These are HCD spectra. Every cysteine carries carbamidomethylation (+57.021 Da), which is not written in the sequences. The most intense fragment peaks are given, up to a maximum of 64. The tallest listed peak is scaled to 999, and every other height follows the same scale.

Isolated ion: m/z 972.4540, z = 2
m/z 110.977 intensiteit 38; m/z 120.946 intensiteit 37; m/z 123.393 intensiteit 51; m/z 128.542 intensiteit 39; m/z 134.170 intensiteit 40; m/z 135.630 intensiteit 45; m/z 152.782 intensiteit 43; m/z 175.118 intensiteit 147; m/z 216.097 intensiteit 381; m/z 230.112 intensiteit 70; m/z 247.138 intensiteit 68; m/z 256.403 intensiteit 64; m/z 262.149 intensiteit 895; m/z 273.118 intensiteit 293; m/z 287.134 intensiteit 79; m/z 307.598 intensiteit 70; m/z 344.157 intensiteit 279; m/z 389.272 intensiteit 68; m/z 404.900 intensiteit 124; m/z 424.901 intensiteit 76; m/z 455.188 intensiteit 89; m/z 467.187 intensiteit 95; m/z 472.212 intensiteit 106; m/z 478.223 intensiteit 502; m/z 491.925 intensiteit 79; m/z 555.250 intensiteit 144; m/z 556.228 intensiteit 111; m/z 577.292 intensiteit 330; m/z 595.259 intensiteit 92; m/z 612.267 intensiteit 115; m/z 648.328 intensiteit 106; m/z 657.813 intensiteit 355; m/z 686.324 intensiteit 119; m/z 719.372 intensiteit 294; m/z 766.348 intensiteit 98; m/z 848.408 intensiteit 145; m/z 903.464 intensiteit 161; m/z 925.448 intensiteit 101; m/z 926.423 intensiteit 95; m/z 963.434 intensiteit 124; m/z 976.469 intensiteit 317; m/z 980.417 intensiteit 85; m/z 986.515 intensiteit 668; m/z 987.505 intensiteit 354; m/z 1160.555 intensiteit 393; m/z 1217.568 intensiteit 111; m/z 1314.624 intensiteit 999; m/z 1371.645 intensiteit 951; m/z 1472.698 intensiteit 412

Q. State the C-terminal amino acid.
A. Arginine, i.e. R.

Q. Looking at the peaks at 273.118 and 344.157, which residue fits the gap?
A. Gap 71.039: alanine (A), residue mass 71.037.

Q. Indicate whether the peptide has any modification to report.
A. Yes, report deamidation on Q14.

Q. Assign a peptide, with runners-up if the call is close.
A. NTGAQTGPGPSGAQ(+0.98)AAVTDSR
Conf.: firm, 99%
Could also be: -

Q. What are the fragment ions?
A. [(175.118, "y(1)"), (216.097, "b(2)"), (230.112, "internal QT"), (262.149, "y(2)"), (273.118, "b(3)"), (287.134, "internal QTG"), (344.157, "b(4)"), (455.188, "b(5)-NH3"), (472.212, "b(5)"), (478.223, "y(4)"), (555.250, "b(6)-H2O"), (556.228, "b(6)-NH3"), (577.292, "y(5)"), (612.267, "b(7)-H2O"), (648.328, "y(6)"), (657.813, "y(14) 2+"), (686.324, "y(15) 2+"), (719.372, "y(7)"), (766.348, "b(9)-H2O"), (848.408, "y(8)"), (976.469, "y(10)"), (1160.555, "y(12)"), (1217.568, "y(13)"), (1314.624, "y(14)"), (1371.645, "y(15)"), (1472.698, "y(16)")]

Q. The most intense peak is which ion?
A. The m/z 1314.624 peak is y(14), meaning the last 14 residues (PGPSGAQAAVTDSR), charge 1+.